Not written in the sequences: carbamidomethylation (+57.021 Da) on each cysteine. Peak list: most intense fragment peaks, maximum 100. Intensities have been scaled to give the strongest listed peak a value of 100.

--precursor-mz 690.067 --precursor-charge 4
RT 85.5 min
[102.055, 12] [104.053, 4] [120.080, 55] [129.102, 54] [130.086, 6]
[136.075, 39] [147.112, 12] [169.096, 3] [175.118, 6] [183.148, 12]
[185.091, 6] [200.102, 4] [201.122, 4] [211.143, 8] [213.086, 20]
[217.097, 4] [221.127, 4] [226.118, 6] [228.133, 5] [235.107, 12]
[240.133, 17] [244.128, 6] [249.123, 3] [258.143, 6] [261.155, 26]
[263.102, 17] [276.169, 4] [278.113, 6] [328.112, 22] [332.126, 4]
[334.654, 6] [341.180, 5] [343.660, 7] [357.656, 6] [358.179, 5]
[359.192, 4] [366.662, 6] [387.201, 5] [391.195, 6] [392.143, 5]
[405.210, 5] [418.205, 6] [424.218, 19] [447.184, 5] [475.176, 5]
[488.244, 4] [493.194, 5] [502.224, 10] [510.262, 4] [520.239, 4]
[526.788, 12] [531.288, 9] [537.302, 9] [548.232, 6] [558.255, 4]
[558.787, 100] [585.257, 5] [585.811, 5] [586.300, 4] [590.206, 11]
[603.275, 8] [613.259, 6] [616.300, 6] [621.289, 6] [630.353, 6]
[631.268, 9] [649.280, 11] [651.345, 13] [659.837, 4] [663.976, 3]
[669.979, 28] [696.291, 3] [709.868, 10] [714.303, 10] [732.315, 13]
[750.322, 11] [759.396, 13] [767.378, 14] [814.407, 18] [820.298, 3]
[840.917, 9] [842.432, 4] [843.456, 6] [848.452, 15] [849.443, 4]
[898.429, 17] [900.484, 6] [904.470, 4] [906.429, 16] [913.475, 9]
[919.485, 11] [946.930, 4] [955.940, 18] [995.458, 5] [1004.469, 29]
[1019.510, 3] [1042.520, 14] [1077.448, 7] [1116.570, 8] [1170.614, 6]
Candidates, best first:
  EKFDETPDDFDTFKEVYNLYNK (very high, 99%)
Modifications: none; Theoretical neutral mass: 2756.2494 Da; Matched intensity: 60%; Neutral mass: 2756.239 Da
Peak annotations: y1 (147.112), y2 (261.155), y3 (424.218), y4 (537.302), y5 (651.345), y6 (814.407), y7 (913.475), y8 (1042.520), y9 (1170.614), y9++ (585.811), y11++ (709.868), y12++ (767.378), y13++ (840.917), y14++ (898.429), y15++ (955.940), y16++ (1004.469), y16+++ (669.979), b2 (258.143), b3 (405.210), b4 (520.239), b5 (649.280), b6 (750.322), y1-H2O (129.102), y1-NH3 (130.086), y2-NH3 (244.128), y15-H2O++ (946.930), y16-H2O++ (995.458), b2-H2O (240.133), b3-H2O (387.201), b4-H2O (502.224), b5-H2O (631.268), b6-H2O (732.315), b6-H2O++ (366.662), a1 (102.055), a5 (621.289), internal PD-CO (185.091), internal PD (213.086), internal TF-CO (221.127), internal NL (228.133), internal TF (249.123), internal KF (276.169), internal YN (278.113), internal PDD (328.112), internal KFD (391.195), internal FDE (392.143), internal FDET (493.194), internal PDDFD (590.206), F immonium (120.080), Y immonium (136.075)
Looks chimeric with: FDPLM(ox)EVLNER, charge 2, m/z 689.84; its peaks: y1 (175.118), b2 (263.102), y3 (418.205), y4 (531.288), y5 (630.353), y6 (759.396), y7 (906.429), y8 (1019.510), y9 (1116.570)

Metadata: The sample under study is from Marchantia polymorpha. Conditions of this sample: run type: fraction series; material: thallus with rhizoids; pooled conditions: Tak-1, Tak-2, Mpfer-1, Mpmri-1; extract: strong cation exchange fractionation; fraction: SCX fraction 7. Enzyme: trypsin. The measurements used Q Exactive Plus as the mass spectrometer and HCD for fragmentation.